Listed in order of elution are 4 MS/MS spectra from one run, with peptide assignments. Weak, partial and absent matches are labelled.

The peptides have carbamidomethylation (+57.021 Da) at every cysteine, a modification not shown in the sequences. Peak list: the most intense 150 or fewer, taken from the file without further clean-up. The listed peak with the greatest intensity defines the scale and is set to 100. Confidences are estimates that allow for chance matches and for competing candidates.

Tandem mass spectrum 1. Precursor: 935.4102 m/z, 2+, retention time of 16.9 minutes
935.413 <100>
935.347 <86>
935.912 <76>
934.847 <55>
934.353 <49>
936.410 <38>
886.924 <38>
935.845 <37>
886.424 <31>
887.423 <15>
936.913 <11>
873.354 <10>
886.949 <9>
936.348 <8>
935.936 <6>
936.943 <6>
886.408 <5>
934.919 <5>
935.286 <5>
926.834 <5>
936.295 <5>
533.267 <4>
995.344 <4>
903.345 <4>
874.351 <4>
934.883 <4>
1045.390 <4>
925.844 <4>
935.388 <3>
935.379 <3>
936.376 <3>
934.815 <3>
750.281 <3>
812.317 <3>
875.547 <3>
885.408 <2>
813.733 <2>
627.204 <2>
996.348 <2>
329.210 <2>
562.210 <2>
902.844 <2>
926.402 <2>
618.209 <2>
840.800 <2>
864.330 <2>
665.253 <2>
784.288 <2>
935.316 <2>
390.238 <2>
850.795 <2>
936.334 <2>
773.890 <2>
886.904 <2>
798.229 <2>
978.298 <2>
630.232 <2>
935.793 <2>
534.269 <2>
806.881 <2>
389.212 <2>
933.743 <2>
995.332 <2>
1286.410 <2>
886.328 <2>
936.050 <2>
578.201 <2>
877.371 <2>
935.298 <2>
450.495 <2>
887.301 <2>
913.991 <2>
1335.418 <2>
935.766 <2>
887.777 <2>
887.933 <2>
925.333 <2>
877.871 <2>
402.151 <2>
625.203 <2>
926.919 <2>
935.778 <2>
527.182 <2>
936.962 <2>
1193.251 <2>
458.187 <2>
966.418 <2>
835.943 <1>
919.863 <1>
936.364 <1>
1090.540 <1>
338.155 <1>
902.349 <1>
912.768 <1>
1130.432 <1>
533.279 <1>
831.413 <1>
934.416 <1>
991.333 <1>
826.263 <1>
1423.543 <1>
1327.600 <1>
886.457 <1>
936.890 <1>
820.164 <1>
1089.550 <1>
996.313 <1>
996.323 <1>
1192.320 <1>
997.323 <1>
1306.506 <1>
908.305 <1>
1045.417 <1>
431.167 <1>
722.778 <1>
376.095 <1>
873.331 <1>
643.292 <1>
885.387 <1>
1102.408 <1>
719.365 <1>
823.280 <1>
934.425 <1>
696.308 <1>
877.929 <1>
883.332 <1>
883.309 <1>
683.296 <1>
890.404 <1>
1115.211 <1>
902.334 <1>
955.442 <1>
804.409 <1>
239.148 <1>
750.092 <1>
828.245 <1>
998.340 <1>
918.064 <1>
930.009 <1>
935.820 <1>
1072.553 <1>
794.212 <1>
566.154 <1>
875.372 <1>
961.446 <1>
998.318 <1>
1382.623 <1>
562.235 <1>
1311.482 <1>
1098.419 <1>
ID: [Acetyl]-S[Phospho]DQEAKPSTEDLGDKK, 35%; or [Acetyl]-SDQEAKPS[Phospho]TEDLGDKK, 30%; or [Acetyl]-SDQEAKPST[Phospho]EDLGDKK, 25%
Peak labels, taking the likeliest candidate: 390.238 (y3+), 804.409 (y7+), 1089.550 (y10+), 1423.543 (b12+), 683.296 (b6-H3PO4+), 1382.623 (b13-H3PO4+), 886.424 (prec-H3PO4++), 926.402 (prec-H2O++), 935.413 (prec++), 886.924 (prec-H3PO4++ isotope), 887.423 (prec-H3PO4++ 2nd isotope)

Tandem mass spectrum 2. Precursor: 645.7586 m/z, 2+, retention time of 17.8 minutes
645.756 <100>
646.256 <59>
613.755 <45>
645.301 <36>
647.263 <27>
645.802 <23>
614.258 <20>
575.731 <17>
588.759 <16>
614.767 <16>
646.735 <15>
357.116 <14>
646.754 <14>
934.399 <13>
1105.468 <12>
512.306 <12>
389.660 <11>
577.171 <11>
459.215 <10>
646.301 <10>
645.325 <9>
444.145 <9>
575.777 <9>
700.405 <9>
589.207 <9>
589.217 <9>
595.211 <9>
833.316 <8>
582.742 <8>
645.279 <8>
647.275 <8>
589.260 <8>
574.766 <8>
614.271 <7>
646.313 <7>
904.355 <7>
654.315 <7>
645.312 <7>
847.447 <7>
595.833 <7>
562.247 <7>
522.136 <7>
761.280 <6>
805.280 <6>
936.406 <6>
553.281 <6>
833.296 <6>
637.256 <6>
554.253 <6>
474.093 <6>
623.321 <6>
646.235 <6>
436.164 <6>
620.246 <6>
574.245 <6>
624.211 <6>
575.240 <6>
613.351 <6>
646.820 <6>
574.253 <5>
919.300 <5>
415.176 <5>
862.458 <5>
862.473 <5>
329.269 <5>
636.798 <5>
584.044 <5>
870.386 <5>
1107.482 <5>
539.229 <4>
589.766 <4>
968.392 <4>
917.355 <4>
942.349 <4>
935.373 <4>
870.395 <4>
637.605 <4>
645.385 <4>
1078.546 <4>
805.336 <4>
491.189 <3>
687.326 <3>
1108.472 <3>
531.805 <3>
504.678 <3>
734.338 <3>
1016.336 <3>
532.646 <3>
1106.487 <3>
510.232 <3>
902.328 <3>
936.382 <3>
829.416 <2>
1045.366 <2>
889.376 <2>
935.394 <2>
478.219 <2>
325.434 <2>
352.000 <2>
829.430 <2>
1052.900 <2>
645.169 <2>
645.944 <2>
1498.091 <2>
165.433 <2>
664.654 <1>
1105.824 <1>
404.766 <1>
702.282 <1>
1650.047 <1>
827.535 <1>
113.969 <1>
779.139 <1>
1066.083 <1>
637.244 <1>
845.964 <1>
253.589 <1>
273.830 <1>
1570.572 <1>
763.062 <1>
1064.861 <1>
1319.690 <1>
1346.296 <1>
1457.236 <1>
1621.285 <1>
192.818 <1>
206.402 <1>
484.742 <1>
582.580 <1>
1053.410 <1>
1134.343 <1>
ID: LY[Phospho]SCLDHM[Oxidation]R, 90%
Mods: phosphorylation on Y2 and oxidation on M8 | Elemental formula: C50H80N15O19PS2 | Theoretical neutral mass: 1289.4934 Da | Precursor error: +7.2 ppm | Order taken from the database: H7-R9
Peak labels: 459.215 (y3+), 574.245 (y4+), 687.326 (y5+), 934.399 (y7+), 589.207 (y8++), 357.116 (b2+), 444.145 (b3+), 415.176 (y6-H2O++), 870.386 (y7-CH4SO+), 917.355 (y7-NH3+), 613.755 (prec-CH4SO++), 637.244 (prec-NH3++), 645.756 (prec++), 614.258 (prec-CH4SO++ isotope), 935.394 (y7+ isotope)

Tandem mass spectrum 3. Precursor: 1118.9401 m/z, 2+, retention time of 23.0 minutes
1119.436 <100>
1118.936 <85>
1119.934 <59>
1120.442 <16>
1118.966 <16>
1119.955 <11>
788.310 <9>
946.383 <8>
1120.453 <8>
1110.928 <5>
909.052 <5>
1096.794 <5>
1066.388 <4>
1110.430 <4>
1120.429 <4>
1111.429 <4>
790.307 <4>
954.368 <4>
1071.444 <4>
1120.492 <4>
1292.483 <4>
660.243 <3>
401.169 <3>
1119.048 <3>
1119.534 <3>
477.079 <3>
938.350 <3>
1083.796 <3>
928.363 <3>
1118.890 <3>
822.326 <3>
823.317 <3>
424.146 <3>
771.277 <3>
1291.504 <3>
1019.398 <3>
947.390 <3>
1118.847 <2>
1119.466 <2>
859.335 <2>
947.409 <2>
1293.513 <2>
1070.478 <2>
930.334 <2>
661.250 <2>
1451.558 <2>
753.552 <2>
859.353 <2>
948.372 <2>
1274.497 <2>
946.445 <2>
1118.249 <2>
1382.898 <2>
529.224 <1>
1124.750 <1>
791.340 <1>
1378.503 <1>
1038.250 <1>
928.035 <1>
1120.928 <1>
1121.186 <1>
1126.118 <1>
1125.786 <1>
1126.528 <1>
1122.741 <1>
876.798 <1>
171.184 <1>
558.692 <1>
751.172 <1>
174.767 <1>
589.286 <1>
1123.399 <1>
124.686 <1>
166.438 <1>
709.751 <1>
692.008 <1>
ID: AEENTDQASPQEDY[Phospho]AGFER, 90%
Mods: phosphorylation on Y14 | Elemental formula: C89H130N25O41P | Theoretical neutral mass: 2235.8594 Da | Precursor error: +2.8 ppm | Order taken from the database: A1-E3, N4-D6, P10-Q11, E12-D13, Y14-R19
Peak labels: 822.326 (y6+), 1066.388 (y8+), 1291.504 (y10+), 954.368 (y16++), 660.243 (b6+), 788.310 (b7+), 859.335 (b8+), 946.383 (b9+), 1274.497 (y10-NH3+), 771.277 (b7-NH3+), 928.363 (b9-H2O+), 1110.430 (prec-NH3++), 1118.936 (prec++), 661.250 (b6+ isotope), 947.390 (b9+ isotope), 1110.928 (prec-NH3++ isotope), 1111.429 (prec-NH3++ 2nd isotope), 1119.436 (prec++ isotope), 1119.934 (prec++ 2nd isotope), 1120.429 (prec++ 3rd isotope), 1120.442 (prec++ 3rd isotope)

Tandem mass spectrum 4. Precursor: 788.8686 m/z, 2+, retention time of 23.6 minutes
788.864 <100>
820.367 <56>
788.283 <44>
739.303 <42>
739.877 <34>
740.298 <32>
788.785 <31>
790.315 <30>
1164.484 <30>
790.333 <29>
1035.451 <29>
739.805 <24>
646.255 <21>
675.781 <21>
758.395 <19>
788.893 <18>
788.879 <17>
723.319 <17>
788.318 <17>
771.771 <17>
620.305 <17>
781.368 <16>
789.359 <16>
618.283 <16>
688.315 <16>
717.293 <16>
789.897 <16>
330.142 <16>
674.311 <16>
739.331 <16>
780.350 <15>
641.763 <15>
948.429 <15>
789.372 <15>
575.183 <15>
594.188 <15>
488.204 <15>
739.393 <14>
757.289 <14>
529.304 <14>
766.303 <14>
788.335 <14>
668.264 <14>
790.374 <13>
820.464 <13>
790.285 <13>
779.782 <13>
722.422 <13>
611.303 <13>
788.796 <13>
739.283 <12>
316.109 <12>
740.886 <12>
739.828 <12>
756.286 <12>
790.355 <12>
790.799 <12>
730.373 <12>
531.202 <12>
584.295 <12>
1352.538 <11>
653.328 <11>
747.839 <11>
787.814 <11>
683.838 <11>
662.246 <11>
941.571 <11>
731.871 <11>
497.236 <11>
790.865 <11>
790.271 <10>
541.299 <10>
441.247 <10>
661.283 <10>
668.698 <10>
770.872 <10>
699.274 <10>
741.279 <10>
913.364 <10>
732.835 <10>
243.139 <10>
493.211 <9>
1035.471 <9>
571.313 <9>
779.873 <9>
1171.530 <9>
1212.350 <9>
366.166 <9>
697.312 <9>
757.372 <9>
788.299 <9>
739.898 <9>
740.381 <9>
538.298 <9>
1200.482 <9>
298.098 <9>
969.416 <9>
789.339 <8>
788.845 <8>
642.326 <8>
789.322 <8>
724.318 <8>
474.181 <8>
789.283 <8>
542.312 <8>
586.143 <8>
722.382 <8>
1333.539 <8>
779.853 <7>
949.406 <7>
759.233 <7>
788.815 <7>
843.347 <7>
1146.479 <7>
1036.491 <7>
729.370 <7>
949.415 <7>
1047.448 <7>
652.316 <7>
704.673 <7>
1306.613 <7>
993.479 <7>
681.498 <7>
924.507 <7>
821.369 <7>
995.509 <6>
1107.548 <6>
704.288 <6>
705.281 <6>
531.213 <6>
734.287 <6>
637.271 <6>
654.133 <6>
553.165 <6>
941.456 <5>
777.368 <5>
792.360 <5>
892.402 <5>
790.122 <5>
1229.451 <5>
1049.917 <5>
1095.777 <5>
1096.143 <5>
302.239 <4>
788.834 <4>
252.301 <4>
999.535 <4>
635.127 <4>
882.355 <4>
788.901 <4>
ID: ILGEESGAPSPS[Phospho]PQK, 85%; or ILGEESGAPS[Phospho]PSPQK, 15%
Mods: phosphorylation on S12 | Elemental formula: C64H106N17O27P | Theoretical neutral mass: 1575.7182 Da | Precursor error: +2.8 ppm | Order taken from the database: G3-E4, G7-A8, P11-K15
Peak labels, taking the likeliest candidate: 723.319 (y6+), 820.367 (y7+), 948.429 (y9+), 1035.451 (y10+), 1164.484 (y11+), 675.781 (y13++), 757.372 (b8+), 941.456 (b10+), 441.247 (y4-H3PO4+), 538.298 (y5-H3PO4+), 722.382 (y7-H3PO4+), 1146.479 (y11-H2O+), 1333.539 (y13-NH3+), 611.303 (b6-H2O+), 1107.548 (b12-H3PO4+), 739.877 (prec-H3PO4++), 779.853 (prec-H2O++), 780.350 (prec-NH3++), 788.864 (prec++), 724.318 (y6+ isotope), 740.381 (prec-H3PO4++ isotope), 740.886 (prec-H3PO4++ 2nd isotope), 821.369 (y7+ isotope)

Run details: Derived from Homo sapiens. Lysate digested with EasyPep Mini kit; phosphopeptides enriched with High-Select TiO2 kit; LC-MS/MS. Sample conditions: strain: HEK293T; material: cell lysate; extract: TiO2 phosphopeptide enrichment. Digestion: trypsin.